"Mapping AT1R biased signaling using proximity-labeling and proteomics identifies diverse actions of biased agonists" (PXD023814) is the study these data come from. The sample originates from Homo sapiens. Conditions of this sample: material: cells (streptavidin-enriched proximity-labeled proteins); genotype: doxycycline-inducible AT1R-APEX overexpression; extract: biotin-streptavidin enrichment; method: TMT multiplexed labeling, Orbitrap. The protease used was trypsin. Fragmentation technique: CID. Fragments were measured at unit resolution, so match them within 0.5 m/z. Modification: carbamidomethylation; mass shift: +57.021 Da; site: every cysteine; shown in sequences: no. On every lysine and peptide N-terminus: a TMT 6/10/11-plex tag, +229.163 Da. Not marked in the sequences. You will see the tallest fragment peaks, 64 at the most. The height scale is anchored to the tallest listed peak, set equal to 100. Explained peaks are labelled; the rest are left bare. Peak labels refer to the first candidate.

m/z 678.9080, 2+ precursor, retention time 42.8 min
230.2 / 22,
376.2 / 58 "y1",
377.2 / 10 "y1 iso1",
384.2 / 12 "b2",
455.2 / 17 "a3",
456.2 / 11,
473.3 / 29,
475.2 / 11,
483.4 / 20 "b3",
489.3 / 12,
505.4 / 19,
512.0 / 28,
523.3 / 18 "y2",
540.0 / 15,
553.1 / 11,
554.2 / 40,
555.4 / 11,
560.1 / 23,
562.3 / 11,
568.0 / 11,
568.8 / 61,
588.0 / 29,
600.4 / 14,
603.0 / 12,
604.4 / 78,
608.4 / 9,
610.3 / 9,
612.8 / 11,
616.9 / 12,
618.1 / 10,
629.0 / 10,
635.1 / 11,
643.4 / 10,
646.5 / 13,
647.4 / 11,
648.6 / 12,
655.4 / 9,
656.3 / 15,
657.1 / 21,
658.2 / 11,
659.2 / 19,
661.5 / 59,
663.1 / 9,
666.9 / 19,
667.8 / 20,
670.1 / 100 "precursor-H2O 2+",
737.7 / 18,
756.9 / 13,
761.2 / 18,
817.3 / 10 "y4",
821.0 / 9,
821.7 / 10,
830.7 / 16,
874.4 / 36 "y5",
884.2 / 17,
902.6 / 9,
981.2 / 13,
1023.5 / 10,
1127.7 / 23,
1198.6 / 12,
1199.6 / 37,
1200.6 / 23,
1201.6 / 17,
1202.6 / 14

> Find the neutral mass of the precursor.
1355.801 Da = 2 × (m/z − 1.00728).

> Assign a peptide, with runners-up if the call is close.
{"PGVGFFFK": "confident"}

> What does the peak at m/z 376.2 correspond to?
What appears at m/z 376.2 is y1, namely the last residue (K), charge 1+.